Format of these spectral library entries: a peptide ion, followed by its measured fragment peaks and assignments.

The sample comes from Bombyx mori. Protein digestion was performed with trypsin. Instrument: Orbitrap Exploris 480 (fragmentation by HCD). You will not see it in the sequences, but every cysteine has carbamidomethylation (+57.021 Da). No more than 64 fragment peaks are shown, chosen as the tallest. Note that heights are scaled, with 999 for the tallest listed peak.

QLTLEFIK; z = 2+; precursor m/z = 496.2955
110.072	234	?
114.091	243	?
120.081	999	immonium F
128.107	180	?
129.066	92	?
129.102	586	y1-H2O
130.066	76	?
130.086	568	y1-NH3
136.076	376	?
147.113	969	y1
157.135	98	?
159.092	85	?
169.134	120	?
173.129	152	?
175.119	271	?
177.067	98	?
187.144	339	?
196.145	326	?
197.129	793	?
199.181	399	?
201.124	416	?
214.155	386	a2
215.139	396	?
219.150	76	?
224.140	177	b2-H2O
225.070	120	?
225.123	127	b2-NH3
227.176	178	?
229.119	297	?
233.166	123	?
242.151	93	b2
243.136	138	?
260.197	278	y2
277.119	153	?
312.157	82	?
322.188	81	?
325.188	102	b3-H2O
326.172	179	b3-NH3
344.183	271	TLE internal
361.714	169	?
381.163	182	?
390.204	157	LEF internal
393.251	204	?
407.266	280	y3
427.667	110	?
487.292	173	precursor-H2O++
491.250	156	TLEF internal
518.300	117	y4-H2O
536.309	438	y4
564.313	185	?
567.316	382	b5-H2O
568.311	97	?
619.356	80	?
635.360	109	?
647.364	77	?
649.394	309	y5
651.348	596	?
686.389	99	?
714.383	348	b6-H2O
722.418	115	?
750.441	460	y6
764.431	429	?
766.392	259	?
893.471	248	?
ID confidence: 0.99

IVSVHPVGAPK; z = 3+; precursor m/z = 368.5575
120.081	429	?
129.102	390	y1-H2O
130.086	126	y1-NH3
136.076	179	?
138.067	45	?
147.113	242	y1
149.045	60	?
156.077	42	?
157.134	82	?
159.113	309	VS-CO internal
166.061	56	?
167.056	43	?
169.134	82	PV-CO internal
170.060	50	?
175.119	111	?
185.130	62	?
185.165	678	a2
187.108	134	VS internal
197.129	47	PV internal
213.160	95	b2
226.155	185	y2-H2O
230.150	44	?
232.140	40	?
233.166	42	?
234.146	84	?
235.120	80	HP internal
237.134	93	VH internal
244.166	655	y2
254.150	130	PVG internal
268.167	40	?
277.155	71	?
284.675	64	y6++
297.193	106	y3-H2O
299.062	57	?
306.156	233	SVH-H2O internal
312.180	92	?
315.204	99	y3
316.177	50	?
324.167	368	SVH internal
325.188	296	PVGA internal
344.200	63	?
353.206	395	y7++
372.225	163	y4
395.242	110	?
406.195	48	?
423.237	129	VSVH internal
426.236	46	?
434.257	62	?
444.235	49	?
446.257	154	y9++
462.245	126	?
471.292	114	y5
495.790	79	y10++
524.262	54	?
553.262	134	?
568.346	999	y6
577.310	48	?
620.351	49	?
624.298	147	?
648.349	165	?
676.384	45	?
687.396	82	?
705.405	178	y7
747.414	112	?
ID confidence: 0.99